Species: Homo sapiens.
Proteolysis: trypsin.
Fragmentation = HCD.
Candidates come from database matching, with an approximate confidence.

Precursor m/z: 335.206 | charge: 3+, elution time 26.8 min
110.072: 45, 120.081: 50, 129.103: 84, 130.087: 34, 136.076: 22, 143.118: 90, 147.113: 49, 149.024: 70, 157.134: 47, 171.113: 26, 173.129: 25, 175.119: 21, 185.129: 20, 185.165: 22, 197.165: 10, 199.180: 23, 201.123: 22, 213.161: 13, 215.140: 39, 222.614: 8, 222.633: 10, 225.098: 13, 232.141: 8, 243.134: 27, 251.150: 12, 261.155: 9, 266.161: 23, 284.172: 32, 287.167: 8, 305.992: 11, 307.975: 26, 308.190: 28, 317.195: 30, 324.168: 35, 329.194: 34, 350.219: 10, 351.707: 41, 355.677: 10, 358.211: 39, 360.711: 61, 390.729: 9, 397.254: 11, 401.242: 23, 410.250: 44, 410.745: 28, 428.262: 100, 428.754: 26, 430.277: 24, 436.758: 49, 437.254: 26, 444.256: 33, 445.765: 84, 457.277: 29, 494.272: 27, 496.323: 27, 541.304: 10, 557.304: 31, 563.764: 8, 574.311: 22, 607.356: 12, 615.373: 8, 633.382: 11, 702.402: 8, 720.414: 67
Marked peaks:
  147.11 y(1)
  261.16 y(2)
  633.38 y(5)
  317.20 y(5)²⁺
  720.41 y(6)
  360.71 y(6)²⁺
  410.25 y(7)²⁺
  445.77 y(8)²⁺
  185.13 b(2)
  129.10 y(1)-H2O
  130.09 y(1)-NH3
  702.40 y(6)-H2O
  351.71 y(6)-H2O²⁺
  401.24 y(7)-H2O²⁺
  436.76 y(8)-H2O²⁺
  437.25 y(8)-NH3²⁺
  157.13 a(2)
Top hit: LAVSKMLNK
Conf.: 99%
Close rivals: -
Mods: none; Chemical formula: C44H82N12O12S; Monoisotopic mass: 1002.5896 Da; Matched intensity: 36%; Backbone bonds with an ion: 6 of 8; Taxon: Homo sapiens; Precursor neutral mass: 1002.596 Da